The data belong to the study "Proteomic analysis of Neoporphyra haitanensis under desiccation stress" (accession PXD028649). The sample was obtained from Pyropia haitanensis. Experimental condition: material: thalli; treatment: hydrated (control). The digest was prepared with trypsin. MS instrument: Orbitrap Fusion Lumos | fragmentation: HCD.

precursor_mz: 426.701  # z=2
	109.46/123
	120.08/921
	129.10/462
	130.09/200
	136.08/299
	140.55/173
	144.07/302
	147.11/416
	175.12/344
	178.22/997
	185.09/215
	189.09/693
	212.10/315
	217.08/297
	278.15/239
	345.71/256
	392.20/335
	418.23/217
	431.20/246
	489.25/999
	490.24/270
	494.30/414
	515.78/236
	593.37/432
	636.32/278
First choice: DTFPNMK
Reliability: confident
Molecular formula: C37H57N9O12S | Calculated monoisotopic mass: 851.3847 Da | Share of listed intensity explained: 53% | Backbone bonds with an ion: 5 of 6 | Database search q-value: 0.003 | Neutral mass: 851.387 Da | Stretches of unproven order: D1-T2
Interpreted peaks: 120.08 Imm-F, 129.10 y1-H2O, 130.09 y1-NH3, 147.11 y1, 189.09 a2, 212.10 int PN, 217.08 b2, 278.15 y2, 392.20 y3, 489.25 y4, 636.32 y5